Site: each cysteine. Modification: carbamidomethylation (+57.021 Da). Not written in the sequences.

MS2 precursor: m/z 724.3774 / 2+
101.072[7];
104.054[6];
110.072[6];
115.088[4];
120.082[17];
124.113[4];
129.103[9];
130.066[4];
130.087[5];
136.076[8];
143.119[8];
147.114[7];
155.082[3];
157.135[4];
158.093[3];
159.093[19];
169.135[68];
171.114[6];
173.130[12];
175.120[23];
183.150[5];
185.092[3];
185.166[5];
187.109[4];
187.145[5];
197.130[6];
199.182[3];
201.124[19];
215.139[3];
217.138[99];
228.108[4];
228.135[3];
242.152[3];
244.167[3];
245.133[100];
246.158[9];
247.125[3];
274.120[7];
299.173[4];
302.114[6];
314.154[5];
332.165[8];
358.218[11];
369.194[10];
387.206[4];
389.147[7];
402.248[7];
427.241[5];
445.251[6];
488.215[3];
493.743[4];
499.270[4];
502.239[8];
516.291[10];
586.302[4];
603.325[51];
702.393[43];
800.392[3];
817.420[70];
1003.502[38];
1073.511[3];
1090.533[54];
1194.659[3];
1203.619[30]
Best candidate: LMLSWDVSNGVAR (prob. 0.99)
Mods: none; Calculated monoisotopic mass: 1446.7289 Da; Precursor mass error: +7.8 ppm; Protein: Urocanate hydratase (UROC1, Q96N76); Protein positions: 621-633; Precursor neutral mass: 1446.740 Da; Residues whose order the peaks leave open: L1-M2, G10-V11
Annotated peaks: 175.120 [y1], 246.158 [y2], 402.248 [y4], 516.291 [y5], 603.325 [y6], 702.393 [y7], 817.420 [y8], 1003.502 [y9], 1090.533 [y10], 1203.619 [y11], 245.133 [b2], 358.218 [b3], 445.251 [b4], 158.093 [y1-NH3], 499.270 [y5-NH3], 586.302 [y6-NH3], 800.392 [y8-NH3], 493.743 [y9-NH3(2+)], 1073.511 [y10-NH3], 427.241 [b4-H2O], 217.138 [a2], 143.119 [int(VA-CO)], 171.114 [int(VA)], 173.130 [int(LS-CO)], 187.109 [int(VS)], 201.124 [int(LS)], 228.135 [int(GVA)], 274.120 [int(SW)], 302.114 [int(WD)], 314.154 [int(MLS-H2O)], 332.165 [int(MLS)], 369.194 [int(LSW-H2O)], 387.206 [int(LSW)], 389.147 [int(SWD)], 488.215 [int(SWDV)], 104.054 [imm. M], 159.093 [imm. W]

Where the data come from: Species of origin: Homo sapiens. Recorded for this sample: method: Q Exactive, LC-MS/MS. Digestion: trypsin. Fragmented using HCD.